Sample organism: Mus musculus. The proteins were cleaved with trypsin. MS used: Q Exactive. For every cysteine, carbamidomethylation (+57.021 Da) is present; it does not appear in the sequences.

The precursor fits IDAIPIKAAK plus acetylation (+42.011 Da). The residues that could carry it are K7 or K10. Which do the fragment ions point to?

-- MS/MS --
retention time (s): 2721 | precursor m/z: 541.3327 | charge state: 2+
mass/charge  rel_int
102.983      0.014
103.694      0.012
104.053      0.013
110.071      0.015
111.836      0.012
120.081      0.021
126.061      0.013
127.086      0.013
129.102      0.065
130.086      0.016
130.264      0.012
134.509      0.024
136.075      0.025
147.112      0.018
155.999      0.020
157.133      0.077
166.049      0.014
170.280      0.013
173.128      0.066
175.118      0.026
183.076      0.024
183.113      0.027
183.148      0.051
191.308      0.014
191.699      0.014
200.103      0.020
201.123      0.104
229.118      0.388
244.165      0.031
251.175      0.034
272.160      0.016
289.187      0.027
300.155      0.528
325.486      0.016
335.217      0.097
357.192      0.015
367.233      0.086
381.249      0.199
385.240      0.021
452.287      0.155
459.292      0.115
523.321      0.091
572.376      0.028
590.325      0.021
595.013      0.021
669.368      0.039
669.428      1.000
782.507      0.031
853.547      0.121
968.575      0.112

Modification at K7 explains y1+ at 147.112 and y3+ at 289.187; modification at K10 does not. site: K7 | peptide: IDAIPIK[+42.0106]AAK.

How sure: confident
Ions assigned:
* 129.102 = y1-H2O+
* 130.086 = y1-NH3+
* 147.112 = y1+
* 201.123 = a2+
* 229.118 = b2+
* 272.160 = a3+
* 289.187 = y3+
* 300.155 = b3+
* 335.217 = y6++
* 381.249 = int(PIK[+42.0106])
* 452.287 = int(PIK[+42.0106]A)
* 459.292 = y4+
* 523.321 = int(PIK[+42.0106]AA)
* 572.376 = y5+
* 669.428 = y6+
* 782.507 = y7+
* 853.547 = y8+
* 968.575 = y9+